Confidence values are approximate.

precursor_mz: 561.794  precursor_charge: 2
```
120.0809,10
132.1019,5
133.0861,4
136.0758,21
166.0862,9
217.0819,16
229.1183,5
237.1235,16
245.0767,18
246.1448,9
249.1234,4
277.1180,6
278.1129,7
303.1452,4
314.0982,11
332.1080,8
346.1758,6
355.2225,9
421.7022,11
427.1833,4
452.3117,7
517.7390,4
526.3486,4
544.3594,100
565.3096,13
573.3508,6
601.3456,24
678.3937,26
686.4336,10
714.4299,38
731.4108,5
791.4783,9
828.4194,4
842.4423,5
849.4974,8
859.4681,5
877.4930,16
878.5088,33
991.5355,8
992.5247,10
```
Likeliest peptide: DESLLNRLY
Certainty: 95%
Explained intensity: 31%
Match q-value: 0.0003
Source protein: Serine/threonine-protein phosphatase 6 regulatory subunit 1 (PPP6R1, Q9UPN7)
Measured neutral mass: 1121.573 Da
Residues whose order the peaks leave open: D1-E2, N6-R7, L8-Y9
Peak identities:
```
120.0809,10 ?
132.1019,5 ?
133.0861,4 ?
136.0758,21 immonium Y
166.0862,9 ?
217.0819,16 a2
229.1183,5 ?
237.1235,16 ?
245.0767,18 b2
246.1448,9 ?
249.1234,4 ?
277.1180,6 ?
278.1129,7 ?
303.1452,4 ?
314.0982,11 b3-H2O
332.1080,8 b3
346.1758,6 ?
355.2225,9 ?
421.7022,11 ?
427.1833,4 b4-H2O
452.3117,7 ?
517.7390,4 ?
526.3486,4 ?
544.3594,100 ?
565.3096,13 y4
573.3508,6 ?
601.3456,24 ?
678.3937,26 y5
686.4336,10 ?
714.4299,38 ?
731.4108,5 ?
791.4783,9 y6
828.4194,4 b7
842.4423,5 ?
849.4974,8 ?
859.4681,5 ?
877.4930,16 ?
878.5088,33 y7
991.5355,8 ?
992.5247,10 ?
```
Further peaks fit a co-eluting peptide: RYPAIIYNI, 2+, precursor 561.82. Ions: y1 132.1019, y2 246.1448, b5 601.3456, b6 714.4299, b7 877.4930, b8 991.5355

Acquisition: The sample analysed here came from Homo sapiens. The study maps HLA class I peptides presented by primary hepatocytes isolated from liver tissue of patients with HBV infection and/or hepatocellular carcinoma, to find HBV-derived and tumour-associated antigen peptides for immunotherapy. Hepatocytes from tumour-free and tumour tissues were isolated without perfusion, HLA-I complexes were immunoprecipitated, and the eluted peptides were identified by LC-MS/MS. Experimental condition: extract: HLA-I bound peptides (immunoprecipitation). No protease was added before measurement. Mass spectrometer: Orbitrap Fusion Lumos. Fragmentation method: HCD.